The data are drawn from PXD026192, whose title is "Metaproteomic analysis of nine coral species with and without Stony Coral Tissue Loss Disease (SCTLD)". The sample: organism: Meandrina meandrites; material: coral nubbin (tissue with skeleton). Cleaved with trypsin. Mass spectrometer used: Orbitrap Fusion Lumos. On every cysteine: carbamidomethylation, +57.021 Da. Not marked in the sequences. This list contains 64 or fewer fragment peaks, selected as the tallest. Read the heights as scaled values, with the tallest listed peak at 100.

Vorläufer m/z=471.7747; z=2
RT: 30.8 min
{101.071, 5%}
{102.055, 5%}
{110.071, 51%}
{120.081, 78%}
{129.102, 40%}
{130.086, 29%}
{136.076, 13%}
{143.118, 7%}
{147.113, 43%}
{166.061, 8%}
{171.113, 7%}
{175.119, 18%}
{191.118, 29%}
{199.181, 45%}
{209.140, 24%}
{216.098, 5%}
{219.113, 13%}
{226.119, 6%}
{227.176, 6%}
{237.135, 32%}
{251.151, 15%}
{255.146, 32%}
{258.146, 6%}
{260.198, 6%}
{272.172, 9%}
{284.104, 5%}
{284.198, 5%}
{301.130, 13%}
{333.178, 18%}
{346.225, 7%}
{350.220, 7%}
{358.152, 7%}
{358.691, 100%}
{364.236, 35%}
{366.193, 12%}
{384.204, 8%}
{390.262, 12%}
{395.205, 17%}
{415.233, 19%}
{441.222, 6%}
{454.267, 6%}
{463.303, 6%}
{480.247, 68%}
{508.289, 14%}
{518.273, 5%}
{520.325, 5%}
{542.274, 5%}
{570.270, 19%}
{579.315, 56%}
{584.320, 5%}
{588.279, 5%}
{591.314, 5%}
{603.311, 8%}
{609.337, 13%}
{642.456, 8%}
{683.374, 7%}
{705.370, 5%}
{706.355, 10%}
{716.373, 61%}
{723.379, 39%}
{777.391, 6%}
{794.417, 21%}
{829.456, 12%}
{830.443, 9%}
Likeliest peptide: ILHGFVEK - 95%
Mass error: +1.5 ppm
Share of listed intensity explained: 51%
Observed mass: 941.535 Da
Peak labels: 147.11 = y1; 579.32 = y5; 716.37 = y6; 358.69 = y6 2+; 829.46 = y7; 415.23 = y7 2+; 227.18 = b2; 364.24 = b3; 129.10 = y1-H2O; 130.09 = y1-NH3; 258.15 = y2-H2O; 346.23 = b3-H2O; 199.18 = a2; 251.15 = int LH; 441.22 = int HGFV; 102.06 = imm E; 110.07 = imm H; 120.08 = imm F